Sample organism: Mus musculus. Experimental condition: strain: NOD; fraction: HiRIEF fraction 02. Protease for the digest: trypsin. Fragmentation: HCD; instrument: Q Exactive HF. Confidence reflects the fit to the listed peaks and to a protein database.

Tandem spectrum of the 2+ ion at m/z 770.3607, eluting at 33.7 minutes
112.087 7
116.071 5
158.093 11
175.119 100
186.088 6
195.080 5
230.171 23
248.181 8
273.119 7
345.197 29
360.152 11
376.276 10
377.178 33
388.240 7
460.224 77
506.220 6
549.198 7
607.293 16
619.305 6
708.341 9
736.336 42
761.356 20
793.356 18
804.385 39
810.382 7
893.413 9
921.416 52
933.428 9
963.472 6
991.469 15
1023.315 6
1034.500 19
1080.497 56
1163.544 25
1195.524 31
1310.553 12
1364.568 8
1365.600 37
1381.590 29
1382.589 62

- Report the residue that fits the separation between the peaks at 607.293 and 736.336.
  A residue mass of 129.043, that of glutamate (E), matches the observed gap of 129.043.

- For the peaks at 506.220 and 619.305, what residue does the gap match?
  The distance between the peaks is 113.085, which fits the residue mass of leucine or isoleucine (L/I), 113.084.

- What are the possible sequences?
  (tmt)-DDFEGQLESDR
Certainty: 99%

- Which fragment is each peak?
  175.12 = y1 | 460.22 = b2 | 1080.50 = y9 | 921.42 = b6 | 736.34 = b4 | 804.39 = y7 | 1365.60 = b10 | 377.18 = y3 | 1195.52 = y10 | 345.20 = b1 | 1163.54 = b8 | 230.17 = whole tag | 761.36 = precursor-H2O(2+) | 1034.50 = b7 | 793.36 = b5 | 607.29 = b3 | 158.09 = y1-NH3 | 360.15 = y3-NH3 | 708.34 = a4 | 933.43 = y8 | 273.12 = y2-NH3 | 112.09 = imm R-NH3 | 506.22 = y4 | 619.31 = y5 | 186.09 = GQ internal

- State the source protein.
  Reelin (Reln, Q60841), residues 2172 to 2182.